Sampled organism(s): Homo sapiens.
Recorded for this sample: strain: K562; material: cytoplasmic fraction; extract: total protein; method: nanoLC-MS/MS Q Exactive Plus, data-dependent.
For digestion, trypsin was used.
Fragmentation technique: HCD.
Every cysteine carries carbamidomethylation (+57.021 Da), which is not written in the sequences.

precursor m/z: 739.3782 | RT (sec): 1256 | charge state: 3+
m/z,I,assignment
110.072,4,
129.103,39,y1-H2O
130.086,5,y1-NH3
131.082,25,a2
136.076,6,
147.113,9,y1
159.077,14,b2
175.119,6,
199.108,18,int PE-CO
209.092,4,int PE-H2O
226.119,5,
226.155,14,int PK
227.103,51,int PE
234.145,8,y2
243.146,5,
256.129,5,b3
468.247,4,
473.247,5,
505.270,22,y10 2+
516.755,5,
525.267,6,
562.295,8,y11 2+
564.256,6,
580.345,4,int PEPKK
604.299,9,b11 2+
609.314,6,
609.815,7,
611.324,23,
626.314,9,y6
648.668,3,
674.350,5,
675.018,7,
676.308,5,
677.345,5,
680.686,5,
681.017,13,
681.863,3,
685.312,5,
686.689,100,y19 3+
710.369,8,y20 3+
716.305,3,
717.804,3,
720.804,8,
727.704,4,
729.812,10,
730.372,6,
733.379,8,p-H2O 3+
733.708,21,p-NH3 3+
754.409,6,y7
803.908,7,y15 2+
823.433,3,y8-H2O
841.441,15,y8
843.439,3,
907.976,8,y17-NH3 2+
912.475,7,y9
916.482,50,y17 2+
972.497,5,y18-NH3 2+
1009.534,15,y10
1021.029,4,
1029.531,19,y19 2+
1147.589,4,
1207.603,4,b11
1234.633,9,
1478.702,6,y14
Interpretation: SAPEPKKPEENPASKFSSASK - 99%
Backbone bonds with an ion: 14 of 20 | Protein match: Eukaryotic translation initiation factor 4B (EIF4B, P23588) | Species: Homo sapiens